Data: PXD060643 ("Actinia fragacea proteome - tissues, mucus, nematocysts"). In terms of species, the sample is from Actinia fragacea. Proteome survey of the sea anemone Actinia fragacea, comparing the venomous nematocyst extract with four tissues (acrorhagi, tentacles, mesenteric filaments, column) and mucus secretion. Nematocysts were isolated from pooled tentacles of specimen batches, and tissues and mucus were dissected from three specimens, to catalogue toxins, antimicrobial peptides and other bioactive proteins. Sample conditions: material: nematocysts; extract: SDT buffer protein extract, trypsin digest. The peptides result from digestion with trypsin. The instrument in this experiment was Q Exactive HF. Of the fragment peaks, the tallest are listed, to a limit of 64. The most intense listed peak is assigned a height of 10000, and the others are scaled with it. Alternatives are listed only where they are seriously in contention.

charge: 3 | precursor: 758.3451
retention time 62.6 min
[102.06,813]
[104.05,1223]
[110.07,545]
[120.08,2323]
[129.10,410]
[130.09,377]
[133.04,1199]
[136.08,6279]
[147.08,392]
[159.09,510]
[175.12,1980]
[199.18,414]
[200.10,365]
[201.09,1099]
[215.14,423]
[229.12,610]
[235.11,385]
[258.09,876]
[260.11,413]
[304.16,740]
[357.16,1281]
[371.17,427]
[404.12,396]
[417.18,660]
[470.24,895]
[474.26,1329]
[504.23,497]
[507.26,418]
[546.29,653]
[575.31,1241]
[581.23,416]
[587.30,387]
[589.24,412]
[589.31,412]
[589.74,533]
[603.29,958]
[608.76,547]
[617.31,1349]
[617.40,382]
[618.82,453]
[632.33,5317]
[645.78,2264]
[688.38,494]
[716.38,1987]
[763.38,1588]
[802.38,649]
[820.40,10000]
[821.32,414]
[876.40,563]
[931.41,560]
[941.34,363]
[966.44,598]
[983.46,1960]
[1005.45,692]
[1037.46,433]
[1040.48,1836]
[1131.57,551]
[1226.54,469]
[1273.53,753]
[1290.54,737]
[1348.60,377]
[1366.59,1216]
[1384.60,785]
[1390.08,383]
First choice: LPC[+57.0215]VFVC[+57.0215]ENNGYGMGTAVER (high, 99%)
Mods: carbamidomethylation on C3 and carbamidomethylation on C7
Molecular formula: C96H149N27O31S3
Theoretical neutral mass: 2272.0075 Da
Mass error: +2.6 ppm
Intensity explained: 74%
Bond coverage: 15 of 19
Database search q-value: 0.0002
Neutral mass: 2272.013 Da
Order not shown by the fragments: L1-C3, A17-V18
Assignments: {"102.06": "imm E", "104.05": "imm M", "120.08": "imm F", "133.04": "imm C(cam)", "136.08": "imm Y", "175.12": "y1", "229.12": "int. VE", "258.09": "int. PC[+57.0215]", "260.11": "int. C[+57.0215]V", "304.16": "y2", "357.16": "int. PC[+57.0215]V", "371.17": "b3", "404.12": "int. C[+57.0215]EN", "470.24": "b4", "474.26": "y4", "504.23": "int. PC[+57.0215]VF", "575.31": "y5", "589.31": "a5", "603.29": "int. PC[+57.0215]VFV", "617.31": "b5", "632.33": "y6", "688.38": "a6", "716.38": "b6", "763.38": "y7", "802.38": "y8-H2O", "820.40": "y8", "876.40": "b7", "983.46": "y9", "1005.45": "b8", "1040.48": "y10", "1273.53": "b11-NH3", "1290.54": "b11"}